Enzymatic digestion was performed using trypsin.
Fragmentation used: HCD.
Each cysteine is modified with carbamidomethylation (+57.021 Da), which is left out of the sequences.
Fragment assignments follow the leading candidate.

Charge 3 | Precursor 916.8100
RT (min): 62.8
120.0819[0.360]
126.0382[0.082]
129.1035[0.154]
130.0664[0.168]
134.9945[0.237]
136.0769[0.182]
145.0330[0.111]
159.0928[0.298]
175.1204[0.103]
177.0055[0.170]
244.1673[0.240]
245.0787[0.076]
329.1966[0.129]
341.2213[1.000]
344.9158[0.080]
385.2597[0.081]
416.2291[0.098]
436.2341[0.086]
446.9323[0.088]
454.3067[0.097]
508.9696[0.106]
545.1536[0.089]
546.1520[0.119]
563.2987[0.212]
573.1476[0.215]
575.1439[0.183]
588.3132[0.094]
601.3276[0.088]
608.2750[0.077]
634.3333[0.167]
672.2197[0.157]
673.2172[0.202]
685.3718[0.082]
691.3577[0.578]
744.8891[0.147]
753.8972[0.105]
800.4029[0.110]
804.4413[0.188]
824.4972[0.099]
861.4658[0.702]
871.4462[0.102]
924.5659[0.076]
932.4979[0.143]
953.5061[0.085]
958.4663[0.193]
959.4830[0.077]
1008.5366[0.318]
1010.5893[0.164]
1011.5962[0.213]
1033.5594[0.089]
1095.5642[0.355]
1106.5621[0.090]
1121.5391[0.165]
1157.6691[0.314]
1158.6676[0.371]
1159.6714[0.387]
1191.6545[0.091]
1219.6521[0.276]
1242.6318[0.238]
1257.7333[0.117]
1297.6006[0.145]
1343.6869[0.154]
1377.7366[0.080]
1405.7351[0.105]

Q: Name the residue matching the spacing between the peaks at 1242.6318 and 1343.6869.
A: Gap: 101.0551 | Match: threonine (T) | Residue mass: 101.0477

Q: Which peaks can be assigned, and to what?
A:
mz,ion
861.47,b8
691.36,y7
120.08,immonium F
1095.56,y11
1008.54,y10
159.09,immonium W
1219.65,b12
1242.63,y12
563.30,y5
804.44,y8
634.33,y6
1343.69,y13
744.89,b14-H2O(2+)
932.50,b9
329.20,y3
753.90,b14(2+)
1405.74,b13
175.12,y1
416.23,y4
1191.65,a12
1106.56,b11
601.33,b12-H2O(2+)
1377.74,a13

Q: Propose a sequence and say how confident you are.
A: FSVQGSRVASSLWTFSFGLGAFSGPR 99%

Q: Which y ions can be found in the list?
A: y1, y3, y4, y5, y6, y7, y8, y10, y11, y12 and y13.